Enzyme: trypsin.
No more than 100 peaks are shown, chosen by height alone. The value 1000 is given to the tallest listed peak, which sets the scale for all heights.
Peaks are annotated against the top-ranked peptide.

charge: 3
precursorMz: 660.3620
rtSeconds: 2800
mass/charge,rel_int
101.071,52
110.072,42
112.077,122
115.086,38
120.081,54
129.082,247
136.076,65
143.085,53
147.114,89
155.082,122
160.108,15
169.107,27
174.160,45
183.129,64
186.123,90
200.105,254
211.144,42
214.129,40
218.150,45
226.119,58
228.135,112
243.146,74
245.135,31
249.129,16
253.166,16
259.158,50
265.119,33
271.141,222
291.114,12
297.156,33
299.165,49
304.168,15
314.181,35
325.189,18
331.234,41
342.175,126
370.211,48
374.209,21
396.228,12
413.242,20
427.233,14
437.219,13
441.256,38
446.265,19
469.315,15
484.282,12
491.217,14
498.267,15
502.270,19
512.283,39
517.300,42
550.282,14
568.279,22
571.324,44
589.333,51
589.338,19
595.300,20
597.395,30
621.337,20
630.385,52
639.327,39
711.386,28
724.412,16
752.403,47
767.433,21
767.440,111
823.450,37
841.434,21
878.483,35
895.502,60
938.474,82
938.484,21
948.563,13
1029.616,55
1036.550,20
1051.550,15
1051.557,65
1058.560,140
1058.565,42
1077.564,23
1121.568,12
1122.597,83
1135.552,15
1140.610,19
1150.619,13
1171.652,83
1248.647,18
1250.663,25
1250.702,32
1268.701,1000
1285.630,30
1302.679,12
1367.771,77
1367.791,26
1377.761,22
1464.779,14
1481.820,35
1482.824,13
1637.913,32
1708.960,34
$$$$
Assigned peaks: a2 = 101.071; imm. H = 110.072; imm. Y = 136.076; y1 = 147.114; b3 = 200.105; internal-PL = 211.144; y2 = 218.150; internal-AK[Formyl] = 228.135; a4 = 243.146; y5²⁺ = 259.158; b4 = 271.141; a5 = 314.181; y3 = 331.234; b5 = 342.175; internal-K[Formyl]NV = 370.211; internal-PLY = 374.209; internal-LADL = 413.242; internal-HLAD = 437.219; y4 = 446.265; b6 = 498.267; internal-PLYQ = 502.270; y5 = 517.300; y6 = 630.385; internal-PLYQH = 639.327; b8 = 711.386; y7 = 767.440; y8-NH3 = 878.483; y8 = 895.502; y9 = 1058.565; y10 = 1171.652; y11-H2O = 1250.702; y11 = 1268.701; y12 = 1367.771; y13-NH3 = 1464.779; y13 = 1481.820; y13+i = 1482.824; y14 = 1637.913; y15 = 1708.960
Suggested sequence: AGAAAK[Formyl]NVPLYQHLADLAK (confidence 90%)
Error: +0.3 ppm; Share of listed intensity explained: 57%; Bonds covered: 16 of 18; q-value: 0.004; Precursor neutral mass: 1978.064 Da